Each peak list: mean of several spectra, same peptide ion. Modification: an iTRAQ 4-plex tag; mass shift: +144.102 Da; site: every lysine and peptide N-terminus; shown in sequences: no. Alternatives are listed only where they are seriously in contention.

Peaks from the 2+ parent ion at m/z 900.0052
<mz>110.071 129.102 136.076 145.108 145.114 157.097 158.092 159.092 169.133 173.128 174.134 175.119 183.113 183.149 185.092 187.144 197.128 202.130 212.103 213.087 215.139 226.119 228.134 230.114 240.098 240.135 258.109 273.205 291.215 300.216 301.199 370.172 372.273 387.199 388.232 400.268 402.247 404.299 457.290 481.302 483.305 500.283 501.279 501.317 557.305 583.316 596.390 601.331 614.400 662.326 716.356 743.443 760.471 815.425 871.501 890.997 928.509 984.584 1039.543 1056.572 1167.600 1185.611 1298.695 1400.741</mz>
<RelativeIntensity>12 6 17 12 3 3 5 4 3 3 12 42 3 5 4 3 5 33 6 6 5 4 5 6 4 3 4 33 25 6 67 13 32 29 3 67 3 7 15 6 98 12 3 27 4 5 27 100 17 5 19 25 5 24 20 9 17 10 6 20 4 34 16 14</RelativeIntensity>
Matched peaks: {"175.12": "y1", "387.20": "y3", "500.28": "y4", "601.33": "y5", "716.36": "y6", "815.43": "y7", "928.51": "y8", "1056.57": "y9", "1185.61": "y10", "1298.70": "y11", "202.13": "b1", "301.20": "b2", "400.27": "b3", "501.32": "b4", "614.40": "b5", "743.44": "b6", "871.50": "b7", "984.58": "b8", "158.09": "y1-NH3", "370.17": "y3-NH3", "583.32": "y5-H2O", "1039.54": "y9-NH3", "1167.60": "y10-H2O", "483.31": "b4-H2O", "596.39": "b5-H2O", "174.13": "a1", "273.21": "a2", "372.27": "a3", "891.00": "precursor-H2O^2", "185.09": "PD-CO internal", "187.14": "TI-CO internal", "197.13": "TI-H2O internal", "213.09": "PD internal", "215.14": "TI internal", "230.11": "EQ-CO internal", "240.10": "EQ-H2O internal", "258.11": "EQ internal", "145.11": "cleaved tag", "501.28": "y4 13C"}
Possible sequences:
  GVVTIEQIVDTLPDR: 99%
Modified residues: only the fixed ones
Elemental formula: C76[13C]3H135N20[15N]O26
Theoretical neutral mass: 1797.9958 Da
Matched intensity: 84%
Order not fixed by the main ion series: P13-D14

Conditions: Source organism: Plasmodium falciparum. Note that fragmentation was by HCD.